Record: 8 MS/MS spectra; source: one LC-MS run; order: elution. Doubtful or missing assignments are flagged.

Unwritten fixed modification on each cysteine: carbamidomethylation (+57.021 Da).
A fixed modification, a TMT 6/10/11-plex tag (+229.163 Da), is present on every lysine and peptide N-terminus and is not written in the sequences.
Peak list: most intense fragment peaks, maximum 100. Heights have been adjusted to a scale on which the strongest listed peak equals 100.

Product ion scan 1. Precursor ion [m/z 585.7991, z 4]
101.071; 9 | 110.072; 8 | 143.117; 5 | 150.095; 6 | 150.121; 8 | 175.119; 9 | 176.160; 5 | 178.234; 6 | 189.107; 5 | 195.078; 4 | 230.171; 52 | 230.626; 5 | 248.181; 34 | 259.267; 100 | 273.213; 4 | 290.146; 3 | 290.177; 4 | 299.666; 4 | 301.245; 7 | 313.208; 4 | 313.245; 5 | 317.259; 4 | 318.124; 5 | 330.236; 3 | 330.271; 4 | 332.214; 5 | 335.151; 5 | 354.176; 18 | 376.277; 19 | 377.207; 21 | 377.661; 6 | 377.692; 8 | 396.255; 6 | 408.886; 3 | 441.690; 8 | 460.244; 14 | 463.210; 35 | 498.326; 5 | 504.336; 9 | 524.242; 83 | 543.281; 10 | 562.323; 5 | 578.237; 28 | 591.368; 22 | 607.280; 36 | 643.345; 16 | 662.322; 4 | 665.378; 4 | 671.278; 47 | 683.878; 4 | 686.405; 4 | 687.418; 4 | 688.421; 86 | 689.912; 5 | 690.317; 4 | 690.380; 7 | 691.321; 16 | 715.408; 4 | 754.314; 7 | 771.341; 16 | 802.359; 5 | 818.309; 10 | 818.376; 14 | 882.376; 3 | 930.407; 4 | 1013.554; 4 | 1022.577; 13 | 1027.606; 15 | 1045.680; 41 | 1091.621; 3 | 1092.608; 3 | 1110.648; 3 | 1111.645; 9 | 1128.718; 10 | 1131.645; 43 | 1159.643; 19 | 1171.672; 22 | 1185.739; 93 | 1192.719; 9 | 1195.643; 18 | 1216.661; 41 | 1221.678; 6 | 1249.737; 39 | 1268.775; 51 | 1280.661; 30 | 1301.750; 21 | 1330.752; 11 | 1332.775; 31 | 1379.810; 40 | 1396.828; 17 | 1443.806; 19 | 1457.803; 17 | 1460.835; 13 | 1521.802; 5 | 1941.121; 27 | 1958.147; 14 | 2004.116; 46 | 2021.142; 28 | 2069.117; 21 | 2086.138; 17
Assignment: unidentified

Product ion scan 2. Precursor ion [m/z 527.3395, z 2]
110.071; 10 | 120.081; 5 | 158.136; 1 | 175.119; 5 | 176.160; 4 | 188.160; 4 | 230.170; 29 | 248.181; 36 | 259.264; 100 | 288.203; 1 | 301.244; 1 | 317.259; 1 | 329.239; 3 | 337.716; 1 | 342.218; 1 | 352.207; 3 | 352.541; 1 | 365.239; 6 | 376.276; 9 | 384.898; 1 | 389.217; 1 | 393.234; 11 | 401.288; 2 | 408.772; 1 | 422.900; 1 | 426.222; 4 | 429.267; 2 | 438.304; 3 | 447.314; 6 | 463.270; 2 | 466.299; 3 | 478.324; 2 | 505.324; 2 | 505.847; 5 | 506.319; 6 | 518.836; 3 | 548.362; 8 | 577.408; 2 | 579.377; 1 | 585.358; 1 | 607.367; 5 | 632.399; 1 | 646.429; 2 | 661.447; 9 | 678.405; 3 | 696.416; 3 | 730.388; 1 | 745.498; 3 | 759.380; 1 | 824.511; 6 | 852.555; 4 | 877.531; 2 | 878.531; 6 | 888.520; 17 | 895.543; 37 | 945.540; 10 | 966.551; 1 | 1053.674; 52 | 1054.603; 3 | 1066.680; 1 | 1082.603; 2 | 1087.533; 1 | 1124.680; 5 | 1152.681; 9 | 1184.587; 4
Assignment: none found

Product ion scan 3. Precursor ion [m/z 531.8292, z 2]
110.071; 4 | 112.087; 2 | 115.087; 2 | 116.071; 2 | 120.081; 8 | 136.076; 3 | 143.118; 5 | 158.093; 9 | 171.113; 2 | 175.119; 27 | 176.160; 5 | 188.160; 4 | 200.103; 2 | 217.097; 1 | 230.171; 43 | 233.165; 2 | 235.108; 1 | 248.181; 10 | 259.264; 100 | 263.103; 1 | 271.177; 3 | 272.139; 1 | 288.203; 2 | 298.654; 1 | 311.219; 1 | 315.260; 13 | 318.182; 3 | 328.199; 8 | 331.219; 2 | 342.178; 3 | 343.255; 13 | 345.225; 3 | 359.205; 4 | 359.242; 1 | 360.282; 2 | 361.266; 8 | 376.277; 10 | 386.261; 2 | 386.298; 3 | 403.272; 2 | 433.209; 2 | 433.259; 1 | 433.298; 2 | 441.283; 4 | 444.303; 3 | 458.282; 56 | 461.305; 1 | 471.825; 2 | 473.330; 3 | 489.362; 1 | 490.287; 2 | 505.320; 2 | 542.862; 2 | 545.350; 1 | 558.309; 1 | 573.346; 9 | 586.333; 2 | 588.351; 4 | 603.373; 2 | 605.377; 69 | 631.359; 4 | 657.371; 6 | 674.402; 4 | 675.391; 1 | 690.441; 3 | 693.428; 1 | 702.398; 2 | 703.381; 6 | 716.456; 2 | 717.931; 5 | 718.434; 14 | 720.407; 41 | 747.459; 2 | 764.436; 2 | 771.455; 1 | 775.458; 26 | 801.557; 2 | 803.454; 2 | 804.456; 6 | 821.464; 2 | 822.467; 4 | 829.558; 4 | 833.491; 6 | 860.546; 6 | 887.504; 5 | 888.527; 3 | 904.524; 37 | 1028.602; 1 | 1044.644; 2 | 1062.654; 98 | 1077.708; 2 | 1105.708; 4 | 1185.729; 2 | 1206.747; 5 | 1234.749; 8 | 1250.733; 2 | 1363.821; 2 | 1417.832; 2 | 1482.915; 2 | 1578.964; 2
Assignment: not identified
Several fragments fit a peptide of similar m/z: TIEFTIAQVPSR/3 at m/z 530.97, with 175.119 [y1] | 359.205 [y3] | 444.303 [b2] | 573.346 [b3] | 586.333 [y5] | 657.371 [y6] | 821.464 [b5]

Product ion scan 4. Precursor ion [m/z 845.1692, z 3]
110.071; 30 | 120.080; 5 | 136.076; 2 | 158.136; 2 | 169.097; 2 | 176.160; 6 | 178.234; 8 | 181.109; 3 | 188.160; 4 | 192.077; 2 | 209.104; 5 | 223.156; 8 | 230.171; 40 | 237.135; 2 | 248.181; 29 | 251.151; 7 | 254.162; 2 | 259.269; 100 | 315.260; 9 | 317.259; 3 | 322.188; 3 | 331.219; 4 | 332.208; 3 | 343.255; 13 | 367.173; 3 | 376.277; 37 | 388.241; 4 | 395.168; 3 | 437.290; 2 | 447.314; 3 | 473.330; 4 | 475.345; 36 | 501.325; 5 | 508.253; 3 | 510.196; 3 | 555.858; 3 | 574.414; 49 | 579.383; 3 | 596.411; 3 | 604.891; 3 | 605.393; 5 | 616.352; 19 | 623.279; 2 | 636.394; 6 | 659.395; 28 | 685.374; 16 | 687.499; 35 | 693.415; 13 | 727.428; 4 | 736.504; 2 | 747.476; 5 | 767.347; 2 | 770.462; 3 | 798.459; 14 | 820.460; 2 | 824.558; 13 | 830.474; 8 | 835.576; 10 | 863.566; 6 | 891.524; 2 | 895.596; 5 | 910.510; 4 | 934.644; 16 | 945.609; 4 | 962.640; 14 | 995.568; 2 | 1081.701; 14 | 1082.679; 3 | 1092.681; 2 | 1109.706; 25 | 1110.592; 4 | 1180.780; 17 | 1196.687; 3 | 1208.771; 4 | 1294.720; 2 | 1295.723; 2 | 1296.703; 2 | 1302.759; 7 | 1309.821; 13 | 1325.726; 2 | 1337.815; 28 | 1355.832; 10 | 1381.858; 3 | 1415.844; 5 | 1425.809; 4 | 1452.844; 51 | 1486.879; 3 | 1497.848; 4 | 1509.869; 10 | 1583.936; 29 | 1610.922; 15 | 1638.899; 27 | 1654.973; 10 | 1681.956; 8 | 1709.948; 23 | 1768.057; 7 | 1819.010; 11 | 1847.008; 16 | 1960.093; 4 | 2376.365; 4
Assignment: unknown

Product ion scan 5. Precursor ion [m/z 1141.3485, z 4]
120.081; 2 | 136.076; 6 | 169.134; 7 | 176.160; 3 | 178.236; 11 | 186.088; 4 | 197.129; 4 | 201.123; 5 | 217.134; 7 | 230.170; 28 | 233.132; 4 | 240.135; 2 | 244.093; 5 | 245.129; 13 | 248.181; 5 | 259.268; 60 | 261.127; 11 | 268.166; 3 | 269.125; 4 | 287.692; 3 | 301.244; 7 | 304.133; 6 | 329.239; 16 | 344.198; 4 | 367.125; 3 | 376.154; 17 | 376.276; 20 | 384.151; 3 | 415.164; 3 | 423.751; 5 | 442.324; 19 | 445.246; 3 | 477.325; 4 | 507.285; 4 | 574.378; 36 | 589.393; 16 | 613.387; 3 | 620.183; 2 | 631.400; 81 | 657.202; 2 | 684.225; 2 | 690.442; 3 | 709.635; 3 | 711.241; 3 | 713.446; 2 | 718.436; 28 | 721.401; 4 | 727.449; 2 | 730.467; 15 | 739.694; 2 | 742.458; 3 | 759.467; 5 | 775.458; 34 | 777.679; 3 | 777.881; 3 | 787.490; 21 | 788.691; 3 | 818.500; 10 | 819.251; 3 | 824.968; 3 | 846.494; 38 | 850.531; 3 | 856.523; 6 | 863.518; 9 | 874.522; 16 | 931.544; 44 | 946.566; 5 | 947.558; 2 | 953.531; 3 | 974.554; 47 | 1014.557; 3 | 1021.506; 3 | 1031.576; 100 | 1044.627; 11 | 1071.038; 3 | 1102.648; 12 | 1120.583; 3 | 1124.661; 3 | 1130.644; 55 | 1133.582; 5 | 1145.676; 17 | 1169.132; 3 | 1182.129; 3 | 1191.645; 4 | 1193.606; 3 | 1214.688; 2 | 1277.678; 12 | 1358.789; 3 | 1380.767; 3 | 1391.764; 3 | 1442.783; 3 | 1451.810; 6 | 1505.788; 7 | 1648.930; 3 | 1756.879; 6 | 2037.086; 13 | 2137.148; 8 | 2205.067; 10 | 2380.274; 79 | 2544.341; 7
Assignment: not identified

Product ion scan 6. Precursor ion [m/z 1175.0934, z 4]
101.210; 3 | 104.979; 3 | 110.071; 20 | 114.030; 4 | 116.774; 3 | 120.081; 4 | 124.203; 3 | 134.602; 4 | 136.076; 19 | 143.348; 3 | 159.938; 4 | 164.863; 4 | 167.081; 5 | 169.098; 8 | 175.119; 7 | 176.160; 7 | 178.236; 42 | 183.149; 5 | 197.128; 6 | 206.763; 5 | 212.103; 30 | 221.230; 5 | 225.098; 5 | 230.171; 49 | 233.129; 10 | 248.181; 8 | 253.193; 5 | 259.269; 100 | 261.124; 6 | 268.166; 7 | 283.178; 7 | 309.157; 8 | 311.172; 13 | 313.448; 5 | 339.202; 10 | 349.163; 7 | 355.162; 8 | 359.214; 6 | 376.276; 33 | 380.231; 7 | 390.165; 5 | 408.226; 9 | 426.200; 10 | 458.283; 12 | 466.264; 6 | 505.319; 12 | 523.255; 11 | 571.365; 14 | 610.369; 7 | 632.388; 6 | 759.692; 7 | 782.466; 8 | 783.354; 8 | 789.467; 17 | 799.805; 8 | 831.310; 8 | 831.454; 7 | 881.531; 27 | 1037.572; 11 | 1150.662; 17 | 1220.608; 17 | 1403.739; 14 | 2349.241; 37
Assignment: EVLPNVPAVAVFDTAFHQTMPEQSYLYSLPYEYYEK (0.90)
Formula: C215[13C]8H324N44[15N]2O63S
Calculated monoisotopic mass: 4696.3493 Da
Error: -1.0 ppm
From protein: Acetate kinase (ackA, P37877)
Residues whose order the peaks leave open: P4-N5, P7-L29, P30-E32
Peak assignments: 110.071 [H immonium] | 120.081 [F immonium] | 136.076 [Y immonium] | 230.171 [cleaved tag] | 268.166 [internal VPA] | 311.172 [internal PNV] | 339.202 [internal PAVA] | 355.162 [internal PEQ] | 359.214 [b1] | 376.276 [y1] | 390.165 [internal PYE] | 408.226 [internal PNVP] | 458.283 [b2] | 505.319 [y2] | 571.365 [b3] | 782.466 [b5] | 831.454 [y4] | 881.531 [b6] | 1220.608 [y7]

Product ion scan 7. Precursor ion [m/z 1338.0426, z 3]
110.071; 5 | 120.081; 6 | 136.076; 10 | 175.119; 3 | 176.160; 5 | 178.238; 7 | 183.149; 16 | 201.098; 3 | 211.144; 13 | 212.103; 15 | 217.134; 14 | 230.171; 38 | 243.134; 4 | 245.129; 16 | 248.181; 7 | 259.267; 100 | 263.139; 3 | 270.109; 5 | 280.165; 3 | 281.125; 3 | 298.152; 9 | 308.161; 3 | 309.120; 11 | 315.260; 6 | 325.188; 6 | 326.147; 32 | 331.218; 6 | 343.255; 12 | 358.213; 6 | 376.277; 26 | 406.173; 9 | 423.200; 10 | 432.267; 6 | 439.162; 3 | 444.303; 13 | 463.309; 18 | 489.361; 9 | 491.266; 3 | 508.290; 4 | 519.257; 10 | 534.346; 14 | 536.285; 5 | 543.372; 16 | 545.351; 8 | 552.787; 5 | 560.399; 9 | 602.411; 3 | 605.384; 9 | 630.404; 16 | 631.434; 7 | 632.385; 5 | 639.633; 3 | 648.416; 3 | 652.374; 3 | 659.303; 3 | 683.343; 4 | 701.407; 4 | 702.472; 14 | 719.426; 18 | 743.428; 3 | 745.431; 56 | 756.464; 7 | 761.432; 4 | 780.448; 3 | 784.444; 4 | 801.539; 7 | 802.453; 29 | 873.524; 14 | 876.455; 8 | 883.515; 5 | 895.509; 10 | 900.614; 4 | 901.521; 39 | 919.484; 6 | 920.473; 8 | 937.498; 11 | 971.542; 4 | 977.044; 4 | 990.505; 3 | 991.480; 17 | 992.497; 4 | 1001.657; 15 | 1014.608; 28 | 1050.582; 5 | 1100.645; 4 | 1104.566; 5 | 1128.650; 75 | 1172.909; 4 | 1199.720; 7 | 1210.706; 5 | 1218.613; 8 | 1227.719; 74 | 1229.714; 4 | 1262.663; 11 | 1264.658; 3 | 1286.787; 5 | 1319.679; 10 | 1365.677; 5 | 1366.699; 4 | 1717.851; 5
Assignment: none found

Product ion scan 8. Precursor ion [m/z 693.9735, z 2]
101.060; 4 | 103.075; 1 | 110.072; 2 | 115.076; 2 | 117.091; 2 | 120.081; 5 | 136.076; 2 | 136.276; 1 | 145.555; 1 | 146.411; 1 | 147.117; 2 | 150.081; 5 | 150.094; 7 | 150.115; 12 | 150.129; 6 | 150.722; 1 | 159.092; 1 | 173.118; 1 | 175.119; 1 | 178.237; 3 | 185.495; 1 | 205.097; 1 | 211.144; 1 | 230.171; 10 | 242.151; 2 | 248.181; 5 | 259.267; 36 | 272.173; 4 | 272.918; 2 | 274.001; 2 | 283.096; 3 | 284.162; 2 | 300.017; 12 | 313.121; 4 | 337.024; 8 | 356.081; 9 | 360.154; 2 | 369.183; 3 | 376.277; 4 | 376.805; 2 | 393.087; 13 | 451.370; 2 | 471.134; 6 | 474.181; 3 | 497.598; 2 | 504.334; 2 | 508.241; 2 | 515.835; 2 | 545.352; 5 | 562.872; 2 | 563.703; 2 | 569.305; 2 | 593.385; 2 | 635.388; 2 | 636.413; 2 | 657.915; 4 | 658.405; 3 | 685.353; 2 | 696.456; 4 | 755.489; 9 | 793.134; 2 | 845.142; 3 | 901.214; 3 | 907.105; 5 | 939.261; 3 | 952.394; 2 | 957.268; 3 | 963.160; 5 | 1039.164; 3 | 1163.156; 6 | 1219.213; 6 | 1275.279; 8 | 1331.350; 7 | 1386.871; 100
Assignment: no peptide assigned

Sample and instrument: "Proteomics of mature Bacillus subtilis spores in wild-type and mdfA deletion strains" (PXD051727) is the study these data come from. Origin (species): Bacillus subtilis PY79. Experimental condition: strain: PY79; material: mature spores; extract: high pH reversed-phase peptide fraction; fraction: 6. The proteins had been digested by trypsin. Recorded on Orbitrap Fusion.